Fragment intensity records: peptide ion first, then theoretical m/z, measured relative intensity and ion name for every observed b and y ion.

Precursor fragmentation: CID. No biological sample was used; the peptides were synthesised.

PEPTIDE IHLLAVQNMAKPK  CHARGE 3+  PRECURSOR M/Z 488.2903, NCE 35
m/z:606.860, height:999, ion:y11^2+
m/z:688.381, height:338, ion:y6
m/z:443.298, height:311, ion:y4
m/z:550.318, height:300, ion:y10^2+
m/z:251.150, height:284, ion:b2
m/z:445.266, height:264, ion:b8^2+
m/z:647.424, height:204, ion:b6
m/z:548.355, height:203, ion:b5
m/z:675.390, height:191, ion:y12^2+
m/z:364.234, height:128, ion:b3
m/z:574.338, height:125, ion:y5
m/z:244.166, height:107, ion:y2
m/z:458.258, height:87, ion:y8^2+
m/z:816.440, height:76, ion:y7
m/z:775.482, height:65, ion:b7
m/z:408.723, height:63, ion:y7^2+
m/z:889.525, height:62, ion:b8
m/z:388.245, height:56, ion:b7^2+
m/z:510.787, height:53, ion:b9^2+
m/z:546.305, height:52, ion:b10^2+
m/z:324.216, height:50, ion:b6^2+
m/z:344.694, height:48, ion:y6^2+
m/z:658.879, height:43, ion:b12^2+
m/z:610.353, height:31, ion:b11^2+
m/z:372.261, height:28, ion:y3
m/z:1091.603, height:19, ion:b10
m/z:493.776, height:16, ion:y9^2+
m/z:147.113, height:14, ion:y1
m/z:986.545, height:7, ion:y9
m/z:222.152, height:5, ion:y4^2+
m/z:1020.566, height:3, ion:b9
m/z:915.508, height:3, ion:y8
m/z:239.163, height:1, ion:b4^2+
m/z:1219.698, height:1, ion:b11
m/z:1099.629, height:1, ion:y10

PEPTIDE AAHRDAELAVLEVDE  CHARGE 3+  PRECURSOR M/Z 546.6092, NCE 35
m/z:745.884, height:999, ion:b14^2+
m/z:638.836, height:330, ion:b12^2+
m/z:688.370, height:329, ion:b13^2+
m/z:263.087, height:122, ion:y2
m/z:574.315, height:66, ion:b11^2+
m/z:517.773, height:58, ion:b10^2+
m/z:362.156, height:50, ion:y3
m/z:491.198, height:36, ion:y4
m/z:468.238, height:26, ion:b9^2+
m/z:604.282, height:26, ion:y5
m/z:679.844, height:17, ion:y12^2+
m/z:748.373, height:11, ion:y13^2+
m/z:703.351, height:9, ion:y6
m/z:1034.538, height:8, ion:b10
m/z:935.469, height:5, ion:b9
m/z:864.432, height:4, ion:b8
m/z:774.388, height:3, ion:y7
m/z:887.472, height:3, ion:y8
m/z:751.348, height:3, ion:b7
m/z:622.306, height:3, ion:b6
m/z:376.178, height:2, ion:b7^2+
m/z:311.656, height:2, ion:b6^2+
m/z:276.138, height:2, ion:b5^2+
m/z:436.242, height:2, ion:b4
m/z:1016.515, height:1, ion:y9
m/z:1147.622, height:1, ion:b11
m/z:280.140, height:1, ion:b3
m/z:551.268, height:1, ion:b5
m/z:783.892, height:1, ion:y14^2+
m/z:1276.664, height:1, ion:b12
m/z:1087.552, height:1, ion:y10

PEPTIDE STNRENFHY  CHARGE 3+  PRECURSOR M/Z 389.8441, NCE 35
m/z:490.223, height:999, ion:y7^2+
m/z:540.747, height:92, ion:y8^2+
m/z:189.087, height:87, ion:b2
m/z:493.726, height:73, ion:b8^2+
m/z:182.081, height:63, ion:y1
m/z:433.201, height:43, ion:y6^2+
m/z:466.208, height:28, ion:y3
m/z:580.251, height:23, ion:y4
m/z:294.640, height:20, ion:b5^2+
m/z:351.662, height:17, ion:b6^2+
m/z:319.140, height:9, ion:y2
m/z:355.151, height:9, ion:y5^2+
m/z:230.119, height:8, ion:b4^2+
m/z:709.294, height:6, ion:y5
m/z:290.629, height:5, ion:y4^2+
m/z:459.231, height:5, ion:b4
m/z:303.130, height:3, ion:b3
m/z:588.274, height:3, ion:b5
m/z:425.196, height:2, ion:b7^2+
m/z:233.608, height:2, ion:y3^2+
m/z:849.385, height:1, ion:b7
m/z:702.317, height:1, ion:b6
m/z:865.395, height:1, ion:y6
m/z:160.074, height:1, ion:y2^2+

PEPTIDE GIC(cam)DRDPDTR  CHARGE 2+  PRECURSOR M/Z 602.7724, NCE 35
m/z:929.378, height:999, ion:b8
m/z:276.167, height:741, ion:y2
m/z:717.298, height:675, ion:b6
m/z:488.246, height:471, ion:y4
m/z:380.191, height:53, ion:y6^2+
m/z:1030.426, height:36, ion:b9
m/z:175.119, height:30, ion:y1
m/z:574.262, height:26, ion:y9^2+
m/z:437.704, height:12, ion:y7^2+
m/z:517.720, height:10, ion:y8^2+
m/z:759.374, height:8, ion:y6
m/z:446.170, height:7, ion:b4
m/z:331.143, height:5, ion:b3
m/z:359.153, height:5, ion:b6^2+
m/z:465.193, height:5, ion:b8^2+
m/z:814.351, height:4, ion:b7
m/z:874.401, height:3, ion:y7
m/z:1034.432, height:2, ion:y8
m/z:391.194, height:1, ion:y3
m/z:171.113, height:1, ion:b2
m/z:302.140, height:1, ion:y5^2+
m/z:602.271, height:1, ion:b5

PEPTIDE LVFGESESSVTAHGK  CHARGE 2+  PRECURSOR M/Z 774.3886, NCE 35
m/z:668.312, height:999, ion:y13^2+
m/z:1002.485, height:253, ion:y10
m/z:699.378, height:182, ion:y7
m/z:786.410, height:169, ion:y8
m/z:513.278, height:148, ion:y5
m/z:1188.549, height:126, ion:y12
m/z:1335.618, height:125, ion:y13
m/z:915.453, height:115, ion:y9
m/z:717.847, height:87, ion:y14^2+
m/z:594.778, height:85, ion:y12^2+
m/z:1344.643, height:82, ion:b13
m/z:612.346, height:73, ion:y6
m/z:762.367, height:59, ion:b7
m/z:341.193, height:57, ion:y3
m/z:672.825, height:52, ion:b13^2+
m/z:1131.528, height:50, ion:y11
m/z:412.230, height:47, ion:y4
m/z:546.292, height:43, ion:b5
m/z:566.267, height:39, ion:y11^2+
m/z:849.399, height:39, ion:b8
m/z:1207.584, height:30, ion:b12
m/z:1035.499, height:29, ion:b10
m/z:633.324, height:20, ion:b6
m/z:458.230, height:16, ion:y9^2+
m/z:1136.547, height:14, ion:b11
m/z:701.336, height:12, ion:b14^2+
m/z:417.250, height:12, ion:b4
m/z:1401.664, height:12, ion:b14
m/z:360.228, height:11, ion:b3
m/z:936.431, height:10, ion:b9
m/z:350.193, height:4, ion:y7^2+
m/z:1434.686, height:1, ion:y14

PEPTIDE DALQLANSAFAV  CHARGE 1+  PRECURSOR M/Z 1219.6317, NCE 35
m/z:1102.553, height:999, ion:b11
m/z:1031.516, height:637, ion:b10
m/z:884.447, height:238, ion:b9
m/z:813.410, height:102, ion:b8
m/z:612.335, height:51, ion:b6
m/z:726.378, height:45, ion:b7
m/z:920.484, height:38, ion:y9
m/z:679.341, height:28, ion:y7
m/z:792.425, height:27, ion:y8
m/z:608.304, height:26, ion:y6
m/z:1033.568, height:25, ion:y10
m/z:541.298, height:15, ion:b5
m/z:428.214, height:5, ion:b4
m/z:494.261, height:1, ion:y5
m/z:407.229, height:1, ion:y4

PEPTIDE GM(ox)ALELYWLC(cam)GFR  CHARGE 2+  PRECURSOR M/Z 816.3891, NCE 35
m/z:787.878, height:999, ion:y12^2+
m/z:652.324, height:652, ion:y5
m/z:539.240, height:534, ion:y4
m/z:838.403, height:443, ion:y6
m/z:1001.466, height:379, ion:y7
m/z:794.375, height:355, ion:b7
m/z:1093.539, height:294, ion:b9
m/z:1114.550, height:248, ion:y8
m/z:980.455, height:225, ion:b8
m/z:1243.593, height:222, ion:y9
m/z:379.209, height:209, ion:y3
m/z:631.312, height:170, ion:b6
m/z:1253.569, height:160, ion:b10
m/z:1457.659, height:89, ion:b12
m/z:714.361, height:65, ion:y11^2+
m/z:1356.677, height:65, ion:y10
m/z:518.228, height:49, ion:b5
m/z:1427.714, height:45, ion:y11
m/z:389.185, height:43, ion:b4
m/z:322.187, height:35, ion:y2
m/z:1310.591, height:30, ion:b11
m/z:678.842, height:29, ion:y10^2+
m/z:276.101, height:28, ion:b3
m/z:501.237, height:20, ion:y7^2+
m/z:622.300, height:20, ion:y9^2+

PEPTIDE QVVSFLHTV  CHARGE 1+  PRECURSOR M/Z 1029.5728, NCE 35
m/z:912.494, height:999, ion:b8
m/z:811.446, height:676, ion:b7
m/z:703.377, height:251, ion:y6
m/z:356.193, height:239, ion:y3
m/z:802.446, height:157, ion:y7
m/z:616.345, height:130, ion:y5
m/z:674.387, height:101, ion:b6
m/z:469.277, height:84, ion:y4
m/z:901.514, height:19, ion:y8
m/z:561.303, height:12, ion:b5
m/z:327.203, height:4, ion:b3
m/z:414.235, height:4, ion:b4